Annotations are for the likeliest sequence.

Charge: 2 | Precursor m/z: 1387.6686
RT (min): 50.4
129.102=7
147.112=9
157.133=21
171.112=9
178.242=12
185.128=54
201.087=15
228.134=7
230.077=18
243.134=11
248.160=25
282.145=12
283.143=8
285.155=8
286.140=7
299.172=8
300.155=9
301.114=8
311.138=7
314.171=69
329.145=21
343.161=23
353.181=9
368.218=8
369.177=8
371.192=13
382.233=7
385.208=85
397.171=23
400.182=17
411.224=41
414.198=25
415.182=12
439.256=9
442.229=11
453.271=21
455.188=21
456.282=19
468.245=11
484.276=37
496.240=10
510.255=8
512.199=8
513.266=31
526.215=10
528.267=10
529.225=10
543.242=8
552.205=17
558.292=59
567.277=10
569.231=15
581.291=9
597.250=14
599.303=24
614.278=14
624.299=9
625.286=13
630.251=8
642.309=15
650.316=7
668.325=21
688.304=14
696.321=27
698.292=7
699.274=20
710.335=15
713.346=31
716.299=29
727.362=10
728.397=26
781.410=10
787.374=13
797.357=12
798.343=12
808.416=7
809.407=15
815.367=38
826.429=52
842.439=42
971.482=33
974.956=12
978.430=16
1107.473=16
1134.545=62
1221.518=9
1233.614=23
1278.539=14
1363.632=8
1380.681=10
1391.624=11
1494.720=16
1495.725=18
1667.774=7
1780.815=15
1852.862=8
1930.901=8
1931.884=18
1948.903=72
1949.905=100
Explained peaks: 147.112 [y1] | 248.160 [y2] | 411.224 [y3] | 558.292 [y4] | 728.397 [y6] | 842.439 [y7] | 971.482 [y8] | 1134.545 [y9] | 1233.614 [y10] | 1380.681 [y11] | 1494.720 [y12] | 1780.815 [y16] | 1948.903 [y18] | 974.956 [y18²⁺] | 185.128 [b2] | 314.171 [b3] | 385.208 [b4] | 484.276 [b5] | 599.303 [b6] | 713.346 [b7] | 826.429 [b8] | 129.102 [y1-H2O] | 1930.901 [y18-H2O] | 1931.884 [y18-NH3] | 581.291 [b6-H2O] | 696.321 [b7-NH3] | 808.416 [b8-H2O] | 809.407 [b8-NH3] | 157.133 [a2] | 456.282 [a5] | 171.112 [internal AV] | 201.087 [internal EA] | 228.134 [internal NI] | 230.077 [internal DN] | 243.134 [internal LE] | 282.145 [internal EAV-H2O] | 283.143 [internal FY-CO] | 285.155 [internal NGI] | 286.140 [internal AVD] | 300.155 [internal EAV] | 301.114 [internal ENG] | 311.138 [internal FY] | 329.145 [internal VDN] | 343.161 [internal DNI] | 400.182 [internal AVDN] | 414.198 [internal ENGI] | 415.182 [internal EAVD] | 442.229 [internal VDNI] | 455.188 [internal PAGGGD] | 1495.725 [y12 iso1] | 1949.905 [y18 iso1]
Possible identities:
#1 ALEAVDNIPAGGGDNFVYENGIFYTK [very strong, 99%]
Mods: none
Matched intensity: 67%
Backbone bonds with an ion: 19 of 25
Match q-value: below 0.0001
Neutral mass: 2773.323 Da
Stretches of unproven order: A1-L2, P9-A10, G11-D14, G21-I22

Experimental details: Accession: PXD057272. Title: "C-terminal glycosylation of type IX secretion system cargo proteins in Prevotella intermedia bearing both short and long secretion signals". Origin (species): Prevotella intermedia ATCC 25611 = DSM 20706. Anaerobic culture 24 h; membrane, vesicle and culture fluid fractions; partial TFMS deglycosylation; SDS-PAGE into 12 gel segments, in-gel trypsin digestion; nanoLC-MS/MS on Orbitrap Fusion Lumos with FAIMS (-25/-45 V), HCD and targeted CID. The sample: strain: ATCC 25611; medium: brain-heart infusion and tryptic soy broth with hemin, vitamin K and cysteine; time: 24 h growth. The digest was prepared with trypsin. MS/MS acquired on Orbitrap Fusion Lumos.